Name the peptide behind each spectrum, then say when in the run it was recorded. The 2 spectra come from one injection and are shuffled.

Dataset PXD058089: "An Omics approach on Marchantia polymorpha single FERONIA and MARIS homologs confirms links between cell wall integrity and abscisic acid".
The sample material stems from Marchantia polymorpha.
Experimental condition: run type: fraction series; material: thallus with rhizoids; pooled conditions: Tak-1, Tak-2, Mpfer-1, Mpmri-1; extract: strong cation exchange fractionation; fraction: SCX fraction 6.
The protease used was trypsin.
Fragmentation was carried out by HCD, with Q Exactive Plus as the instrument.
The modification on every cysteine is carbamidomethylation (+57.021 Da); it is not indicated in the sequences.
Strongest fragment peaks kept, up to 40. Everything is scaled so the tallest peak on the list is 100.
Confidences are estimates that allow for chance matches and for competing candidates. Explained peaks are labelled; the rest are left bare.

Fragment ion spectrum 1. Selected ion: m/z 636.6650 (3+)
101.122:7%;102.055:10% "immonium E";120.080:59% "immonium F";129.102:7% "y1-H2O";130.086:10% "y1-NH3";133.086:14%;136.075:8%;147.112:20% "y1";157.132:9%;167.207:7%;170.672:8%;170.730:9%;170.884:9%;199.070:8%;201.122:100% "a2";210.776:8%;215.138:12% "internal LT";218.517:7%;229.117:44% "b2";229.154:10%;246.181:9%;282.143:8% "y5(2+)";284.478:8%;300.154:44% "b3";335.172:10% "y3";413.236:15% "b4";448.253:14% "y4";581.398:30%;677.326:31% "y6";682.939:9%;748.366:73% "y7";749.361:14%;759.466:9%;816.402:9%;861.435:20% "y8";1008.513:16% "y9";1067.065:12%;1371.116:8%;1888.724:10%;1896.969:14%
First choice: DIAILTGSEFLANDLGMK
Estimated probability: 0.99
Next best: nothing close
Elution time: 97.3 minutes

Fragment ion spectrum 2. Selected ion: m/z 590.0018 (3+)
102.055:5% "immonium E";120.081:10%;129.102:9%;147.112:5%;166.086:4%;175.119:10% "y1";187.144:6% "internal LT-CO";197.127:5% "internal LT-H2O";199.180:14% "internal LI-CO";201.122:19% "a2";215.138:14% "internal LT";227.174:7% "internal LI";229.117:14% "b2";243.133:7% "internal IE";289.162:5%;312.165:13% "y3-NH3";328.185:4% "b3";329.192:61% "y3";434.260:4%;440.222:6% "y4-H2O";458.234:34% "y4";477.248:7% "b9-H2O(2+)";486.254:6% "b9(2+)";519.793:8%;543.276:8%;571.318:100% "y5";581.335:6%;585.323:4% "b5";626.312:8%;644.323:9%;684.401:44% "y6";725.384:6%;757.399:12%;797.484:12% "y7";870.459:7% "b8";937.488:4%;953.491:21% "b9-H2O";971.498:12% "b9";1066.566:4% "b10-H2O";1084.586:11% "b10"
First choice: DLVKEN[Deamidated]GLTLIIEPGR
Estimated probability: 0.95
Next best: nothing close
Elution time: 83.8 minutes